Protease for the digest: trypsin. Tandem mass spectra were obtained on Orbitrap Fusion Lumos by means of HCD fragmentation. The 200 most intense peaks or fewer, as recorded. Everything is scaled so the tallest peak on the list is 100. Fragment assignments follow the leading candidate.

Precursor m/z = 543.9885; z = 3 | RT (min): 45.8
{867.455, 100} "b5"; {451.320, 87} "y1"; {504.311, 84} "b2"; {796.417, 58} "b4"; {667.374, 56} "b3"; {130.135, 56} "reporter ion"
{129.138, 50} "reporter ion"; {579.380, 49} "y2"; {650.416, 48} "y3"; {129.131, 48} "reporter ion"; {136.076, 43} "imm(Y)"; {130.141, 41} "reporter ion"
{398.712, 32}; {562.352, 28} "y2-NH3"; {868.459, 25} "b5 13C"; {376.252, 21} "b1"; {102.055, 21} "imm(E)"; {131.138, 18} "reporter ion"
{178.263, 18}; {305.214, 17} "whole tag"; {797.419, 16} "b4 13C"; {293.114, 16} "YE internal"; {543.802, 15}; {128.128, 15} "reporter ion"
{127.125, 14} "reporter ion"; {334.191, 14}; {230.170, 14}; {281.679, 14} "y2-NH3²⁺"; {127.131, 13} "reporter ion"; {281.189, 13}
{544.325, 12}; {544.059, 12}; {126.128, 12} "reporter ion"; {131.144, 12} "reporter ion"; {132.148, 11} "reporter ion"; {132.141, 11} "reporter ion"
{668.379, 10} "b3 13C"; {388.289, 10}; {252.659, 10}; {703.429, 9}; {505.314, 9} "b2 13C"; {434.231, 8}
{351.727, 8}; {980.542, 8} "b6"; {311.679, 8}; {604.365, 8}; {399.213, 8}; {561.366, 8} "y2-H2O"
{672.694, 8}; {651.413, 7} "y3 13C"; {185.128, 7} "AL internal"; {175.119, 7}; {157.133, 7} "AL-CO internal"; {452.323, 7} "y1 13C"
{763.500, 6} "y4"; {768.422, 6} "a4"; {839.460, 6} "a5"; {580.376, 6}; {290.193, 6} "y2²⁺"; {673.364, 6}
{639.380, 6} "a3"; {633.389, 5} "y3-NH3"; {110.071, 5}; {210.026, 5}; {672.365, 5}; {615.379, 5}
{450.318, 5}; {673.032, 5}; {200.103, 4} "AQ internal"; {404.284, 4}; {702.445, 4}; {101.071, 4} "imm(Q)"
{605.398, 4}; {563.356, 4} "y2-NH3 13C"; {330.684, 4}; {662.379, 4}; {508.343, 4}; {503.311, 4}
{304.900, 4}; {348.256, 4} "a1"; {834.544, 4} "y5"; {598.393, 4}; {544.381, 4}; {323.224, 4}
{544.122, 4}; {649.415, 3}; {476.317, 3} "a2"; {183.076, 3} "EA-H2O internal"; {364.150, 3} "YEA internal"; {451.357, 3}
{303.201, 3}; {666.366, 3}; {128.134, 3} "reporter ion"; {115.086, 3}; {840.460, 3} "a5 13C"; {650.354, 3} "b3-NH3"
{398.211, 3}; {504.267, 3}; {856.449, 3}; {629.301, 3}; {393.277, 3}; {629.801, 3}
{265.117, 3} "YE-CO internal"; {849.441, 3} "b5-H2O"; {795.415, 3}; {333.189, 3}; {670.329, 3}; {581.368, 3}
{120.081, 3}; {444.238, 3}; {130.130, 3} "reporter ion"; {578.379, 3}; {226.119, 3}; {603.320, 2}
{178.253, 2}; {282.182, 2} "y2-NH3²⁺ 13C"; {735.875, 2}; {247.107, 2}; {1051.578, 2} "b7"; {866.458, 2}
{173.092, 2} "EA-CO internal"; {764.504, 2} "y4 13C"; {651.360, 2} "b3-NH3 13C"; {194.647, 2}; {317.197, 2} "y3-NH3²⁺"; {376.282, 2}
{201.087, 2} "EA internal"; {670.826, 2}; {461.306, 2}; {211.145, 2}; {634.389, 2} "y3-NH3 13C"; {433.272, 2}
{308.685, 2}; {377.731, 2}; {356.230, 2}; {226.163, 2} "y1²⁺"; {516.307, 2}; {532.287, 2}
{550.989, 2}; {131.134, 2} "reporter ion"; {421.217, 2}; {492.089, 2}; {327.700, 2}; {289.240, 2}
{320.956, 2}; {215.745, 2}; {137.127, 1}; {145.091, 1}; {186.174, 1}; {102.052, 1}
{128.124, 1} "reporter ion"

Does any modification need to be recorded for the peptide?
Yes, list a TMTpro tag on the N-terminus and a TMTpro tag on K9.

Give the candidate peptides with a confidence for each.
[+304.2071]-AQYEALAQK[+304.2071]
Estimated probability: 0.99
Could also be: -

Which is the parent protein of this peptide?
Keratin, type I cytoskeletal 18 (Krt18, P05784), residues 247 to 255.